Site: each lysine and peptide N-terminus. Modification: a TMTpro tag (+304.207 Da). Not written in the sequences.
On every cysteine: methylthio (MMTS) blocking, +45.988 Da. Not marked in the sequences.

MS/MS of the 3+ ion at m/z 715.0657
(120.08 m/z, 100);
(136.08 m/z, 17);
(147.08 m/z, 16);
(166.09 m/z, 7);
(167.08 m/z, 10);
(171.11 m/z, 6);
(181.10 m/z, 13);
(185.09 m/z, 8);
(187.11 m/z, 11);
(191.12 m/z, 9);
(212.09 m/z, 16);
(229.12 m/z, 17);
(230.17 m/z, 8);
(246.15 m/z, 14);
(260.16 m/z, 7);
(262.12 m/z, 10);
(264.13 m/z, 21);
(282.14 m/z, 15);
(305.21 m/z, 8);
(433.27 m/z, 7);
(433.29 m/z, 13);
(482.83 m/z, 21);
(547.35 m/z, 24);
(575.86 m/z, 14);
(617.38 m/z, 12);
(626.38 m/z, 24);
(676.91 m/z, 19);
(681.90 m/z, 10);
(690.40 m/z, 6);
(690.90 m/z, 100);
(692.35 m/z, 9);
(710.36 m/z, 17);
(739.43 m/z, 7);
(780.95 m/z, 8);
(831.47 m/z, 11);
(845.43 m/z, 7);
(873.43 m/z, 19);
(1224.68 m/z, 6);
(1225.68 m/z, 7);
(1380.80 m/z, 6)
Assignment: QKVEGTEPTTAFNL (near certain)
Formula: C83[13C]14H157N19[15N]4O30 | Intensity explained: 61% | Source protein: Nucleolin (NCL, P19338) | Residues: 296-309 | Organism: Homo sapiens | Observed mass: 2142.175 Da
Peaks accounted for: immonium F (120.08), b7++ (690.90), b6++ (626.38), b4++ (547.35), b3++ (482.83), y2-NH3+ (229.12), y2+ (246.15), b5++ (575.86), b2++ (433.29), b6-H2O++ (617.38), b10-H2O++ (831.47), b7-H2O++ (681.90), internal-FN (262.12), b9-H2O++ (780.95), cleaved tag (305.21), b1+ (433.27), b8++ (739.43), b7+ (1380.80)

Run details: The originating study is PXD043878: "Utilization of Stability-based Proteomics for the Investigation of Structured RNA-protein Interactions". The sample comes from Homo sapiens. Recorded for this sample: strain: LNCaP; material: nuclear lysate. Proteins were proteolysed with trypsin. Precursors were fragmented using HCD; instrument: Orbitrap Exploris 480.